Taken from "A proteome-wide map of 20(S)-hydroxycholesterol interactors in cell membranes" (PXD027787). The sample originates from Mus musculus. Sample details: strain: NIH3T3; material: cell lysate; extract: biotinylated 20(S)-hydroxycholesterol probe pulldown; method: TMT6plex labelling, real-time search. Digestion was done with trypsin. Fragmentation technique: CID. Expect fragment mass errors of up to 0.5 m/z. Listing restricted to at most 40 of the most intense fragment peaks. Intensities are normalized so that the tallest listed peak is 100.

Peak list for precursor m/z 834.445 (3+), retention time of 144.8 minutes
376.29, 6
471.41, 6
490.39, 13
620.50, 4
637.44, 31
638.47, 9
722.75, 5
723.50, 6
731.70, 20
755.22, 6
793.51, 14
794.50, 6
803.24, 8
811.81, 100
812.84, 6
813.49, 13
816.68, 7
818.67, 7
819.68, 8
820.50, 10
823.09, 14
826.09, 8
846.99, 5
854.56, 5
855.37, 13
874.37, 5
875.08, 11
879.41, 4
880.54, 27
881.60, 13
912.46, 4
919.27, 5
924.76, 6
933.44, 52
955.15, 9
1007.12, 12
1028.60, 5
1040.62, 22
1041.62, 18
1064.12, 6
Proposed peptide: [TMT6plex]-QLPNGDWPQENISGVFNK[TMT6plex]
ID confidence: secure
Elemental formula: C107[13C]8H175N27[15N]2O33
Monoisotopic mass: 2500.3116 Da
Share of listed intensity explained: 68%
Protein: Lanosterol synthase (Lss, Q8BLN5)
Species: Mus musculus
Precursor neutral mass: 2500.313 Da
Peak annotations: y1+ (376.29), y2+ (490.39), y3+ (637.44), y5+ (793.51), y6+ (880.54), y11++ (731.70), b2+ (471.41), b6+ (854.56), b7+ (1040.62), b12++ (811.81), b13++ (855.37), b15++ (933.44), y3-NH3+ (620.50), y3+ isotope (638.47), y5+ isotope (794.50), y6+ isotope (881.60), b7+ isotope (1041.62)